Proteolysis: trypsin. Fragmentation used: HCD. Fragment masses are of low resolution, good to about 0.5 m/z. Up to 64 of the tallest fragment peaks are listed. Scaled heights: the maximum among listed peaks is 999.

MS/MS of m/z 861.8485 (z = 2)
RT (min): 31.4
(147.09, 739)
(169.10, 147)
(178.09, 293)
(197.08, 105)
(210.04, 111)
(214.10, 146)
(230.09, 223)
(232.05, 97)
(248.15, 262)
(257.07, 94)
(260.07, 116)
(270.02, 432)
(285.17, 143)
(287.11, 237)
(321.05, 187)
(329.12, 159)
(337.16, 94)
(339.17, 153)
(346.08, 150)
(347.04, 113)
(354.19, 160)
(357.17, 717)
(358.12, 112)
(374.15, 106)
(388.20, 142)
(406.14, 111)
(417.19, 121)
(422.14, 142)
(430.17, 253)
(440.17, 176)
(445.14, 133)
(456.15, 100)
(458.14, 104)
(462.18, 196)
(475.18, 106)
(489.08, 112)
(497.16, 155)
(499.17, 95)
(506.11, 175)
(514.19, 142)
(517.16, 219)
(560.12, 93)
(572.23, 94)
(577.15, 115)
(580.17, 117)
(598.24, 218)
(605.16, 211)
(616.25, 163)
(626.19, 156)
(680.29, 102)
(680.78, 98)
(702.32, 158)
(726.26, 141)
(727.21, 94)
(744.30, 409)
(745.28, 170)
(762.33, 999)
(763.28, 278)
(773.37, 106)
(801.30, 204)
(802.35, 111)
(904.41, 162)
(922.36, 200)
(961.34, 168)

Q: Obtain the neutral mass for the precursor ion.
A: The expression (m/z − 1.00728) × 2 evaluates to 1721.682 Da.

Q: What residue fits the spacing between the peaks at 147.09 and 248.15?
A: The gap amounts to 101.06; the matching residue is threonine (T) at residue mass 101.05.

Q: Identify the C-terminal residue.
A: Glutamine (Q)

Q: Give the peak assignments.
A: 147.09 [y1], 214.10 [b3], 230.09 [y2-H2O], 248.15 [y2], 257.07 [a4], 285.17 [b4], 287.11 [y3-H2O], 388.20 [y4-H2O], 406.14 [y4], 417.19 [a5], 445.14 [b5], 475.18 [y5-H2O], 577.15 [a6], 605.16 [b6], 702.32 [b7], 744.30 [y8-H2O], 762.33 [y8], 763.28 [y8 13C], 801.30 [b8], 802.35 [b8 13C], 922.36 [y9], 961.34 [b9]

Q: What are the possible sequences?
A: {"VGGAC[Carbamidomethyl]C[Carbamidomethyl]PVC[Carbamidomethyl]PGDSTGTQ": 0.99}

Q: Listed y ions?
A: y1, y2, y4, y8 and y9.

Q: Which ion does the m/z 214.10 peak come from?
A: At m/z 214.10 the ion is b3, which denotes the first 3 residues (VGG), charge 1+.

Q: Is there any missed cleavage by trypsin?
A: None were missed.

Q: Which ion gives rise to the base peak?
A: That peak, m/z 762.33, is y8: the last 8 residues (PGDSTGTQ), charge 1+.